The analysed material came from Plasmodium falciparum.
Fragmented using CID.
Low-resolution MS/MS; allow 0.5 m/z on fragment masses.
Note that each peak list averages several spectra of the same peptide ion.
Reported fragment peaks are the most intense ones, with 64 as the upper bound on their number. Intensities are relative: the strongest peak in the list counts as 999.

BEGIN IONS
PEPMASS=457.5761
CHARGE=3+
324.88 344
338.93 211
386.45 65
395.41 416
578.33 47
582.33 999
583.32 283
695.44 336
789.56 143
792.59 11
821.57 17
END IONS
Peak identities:
m/z 338.93: b6 2+
m/z 386.45: b7-H2O 2+
m/z 395.41: b7 2+
m/z 582.33: y4
m/z 583.32: y4 M+1
m/z 695.44: y5
m/z 789.56: b7
Best match: YKEGVVLMEFR
Probability: 0.60
Close rivals: none